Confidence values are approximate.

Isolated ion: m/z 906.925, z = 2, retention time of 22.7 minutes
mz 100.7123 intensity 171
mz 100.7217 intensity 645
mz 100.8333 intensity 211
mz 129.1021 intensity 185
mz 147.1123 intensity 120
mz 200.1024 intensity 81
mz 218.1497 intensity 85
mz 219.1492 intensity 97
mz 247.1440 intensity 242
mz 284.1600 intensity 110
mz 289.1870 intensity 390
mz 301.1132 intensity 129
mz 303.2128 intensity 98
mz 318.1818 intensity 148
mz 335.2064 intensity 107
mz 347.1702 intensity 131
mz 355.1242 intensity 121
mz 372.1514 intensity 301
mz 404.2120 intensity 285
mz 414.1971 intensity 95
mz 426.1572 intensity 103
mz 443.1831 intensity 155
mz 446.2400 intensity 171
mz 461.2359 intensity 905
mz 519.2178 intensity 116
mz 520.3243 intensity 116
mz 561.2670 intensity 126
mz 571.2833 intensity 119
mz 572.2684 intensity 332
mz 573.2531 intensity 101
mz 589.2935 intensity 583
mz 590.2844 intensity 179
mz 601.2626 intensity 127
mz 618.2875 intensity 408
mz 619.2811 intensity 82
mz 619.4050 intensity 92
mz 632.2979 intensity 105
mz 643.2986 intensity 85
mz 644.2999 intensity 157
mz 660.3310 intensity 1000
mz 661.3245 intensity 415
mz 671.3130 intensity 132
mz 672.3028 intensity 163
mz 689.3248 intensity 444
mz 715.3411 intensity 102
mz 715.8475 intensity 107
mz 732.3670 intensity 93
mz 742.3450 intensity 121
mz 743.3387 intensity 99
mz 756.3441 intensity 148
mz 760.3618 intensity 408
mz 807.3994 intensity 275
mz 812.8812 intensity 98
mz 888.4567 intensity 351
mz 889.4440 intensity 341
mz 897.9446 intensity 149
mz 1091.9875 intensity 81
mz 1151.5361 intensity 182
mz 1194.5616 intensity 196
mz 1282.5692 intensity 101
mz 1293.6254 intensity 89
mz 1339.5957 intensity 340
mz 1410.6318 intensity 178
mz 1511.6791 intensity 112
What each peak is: 129.1021: y1-H2O+ | 147.1123: y1+ | 218.1497: y2+ | 284.1600: b3-H2O+ | 756.3441: y13++ | 812.8812: y14++ | 1151.5361: y9+ | 1282.5692: y10+ | 1339.5957: y11+ | 1410.6318: y12+ | 1511.6791: y13+
Rank 1: STLTAGMEEEEFRNAK
How sure: fairly high, 90%
Explained intensity: 12% | Bonds covered: 8 of 15 | Protein: Capsular exopolysaccharide family (Amuc_1413, B2UKW3) | Position in protein: 218-233 | Stretches of unproven order: S1-T2, E8-N14

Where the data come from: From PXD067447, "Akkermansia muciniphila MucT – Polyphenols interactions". Organism: Akkermansia muciniphila ATCC BAA-835. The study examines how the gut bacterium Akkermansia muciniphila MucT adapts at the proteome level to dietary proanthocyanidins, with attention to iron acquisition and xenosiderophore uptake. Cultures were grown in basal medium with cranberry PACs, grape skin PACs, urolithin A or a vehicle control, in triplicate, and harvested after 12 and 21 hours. Experimental condition: strain: MucT (ATCC BAA-835); material: cells; medium: basal medium; treatment: vehicle control; time: 21 h. The peptides result from digestion with trypsin. Instrument and fragmentation method: Orbitrap Exploris 480, HCD.